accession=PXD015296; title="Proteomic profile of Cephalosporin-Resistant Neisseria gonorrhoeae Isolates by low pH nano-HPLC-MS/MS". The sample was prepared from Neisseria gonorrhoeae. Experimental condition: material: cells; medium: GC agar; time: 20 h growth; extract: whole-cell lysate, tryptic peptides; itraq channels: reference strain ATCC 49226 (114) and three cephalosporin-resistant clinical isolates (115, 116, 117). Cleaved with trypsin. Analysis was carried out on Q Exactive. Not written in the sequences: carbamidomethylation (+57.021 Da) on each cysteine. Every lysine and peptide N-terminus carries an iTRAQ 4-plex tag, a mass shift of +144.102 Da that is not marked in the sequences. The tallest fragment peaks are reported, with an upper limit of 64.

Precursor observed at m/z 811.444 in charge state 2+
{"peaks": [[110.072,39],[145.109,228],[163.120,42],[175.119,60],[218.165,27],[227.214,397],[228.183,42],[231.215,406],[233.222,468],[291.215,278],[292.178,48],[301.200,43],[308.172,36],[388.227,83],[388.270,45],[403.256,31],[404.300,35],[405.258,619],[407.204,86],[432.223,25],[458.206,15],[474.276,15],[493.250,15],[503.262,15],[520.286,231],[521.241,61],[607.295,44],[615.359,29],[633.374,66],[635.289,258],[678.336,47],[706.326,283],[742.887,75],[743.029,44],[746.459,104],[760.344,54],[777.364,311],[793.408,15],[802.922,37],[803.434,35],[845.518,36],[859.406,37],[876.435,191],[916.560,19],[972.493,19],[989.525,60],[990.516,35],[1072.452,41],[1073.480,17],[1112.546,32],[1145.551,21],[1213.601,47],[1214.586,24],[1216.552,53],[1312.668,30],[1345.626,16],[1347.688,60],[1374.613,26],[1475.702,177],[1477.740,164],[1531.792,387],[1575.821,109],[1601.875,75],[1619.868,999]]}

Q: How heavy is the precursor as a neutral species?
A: Neutral mass = 2 × (m/z − 1.00728) = 1620.873 Da.

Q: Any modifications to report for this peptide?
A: Yes. Modification list: deamidation on N10.

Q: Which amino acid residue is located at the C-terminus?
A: Lysine, i.e. K.

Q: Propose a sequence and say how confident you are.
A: FDNNAAVLLN[+0.9840]NK
ID confidence: 99%
Alternative assignments: none in contention

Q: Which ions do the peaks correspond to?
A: 145.109 -> cleaved tag; 291.215 -> y1; 292.178 -> b1; 388.227 -> y2-NH3; 405.258 -> y2; 407.204 -> b2; 493.250 -> a3; 503.262 -> y3-NH3; 520.286 -> y3; 521.241 -> b3; 607.295 -> a4; 615.359 -> y4-H2O; 633.374 -> y4; 635.289 -> b4; 678.336 -> a5; 706.326 -> b5; 746.459 -> y5; 760.344 -> b6-NH3; 777.364 -> b6; 802.922 -> precursor-NH3(2+); 845.518 -> y6; 859.406 -> b7-NH3; 876.435 -> b7; 916.560 -> y7; 972.493 -> b8-NH3; 989.525 -> b8

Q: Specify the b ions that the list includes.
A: b1, b2, b3, b4, b5, b6, b7 and b8.

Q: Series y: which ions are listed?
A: y1, y2, y3, y4, y5, y6 and y7.

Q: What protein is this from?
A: Large ribosomal subunit protein uL14 (rplN, Q5F5T7), residues 79 to 90.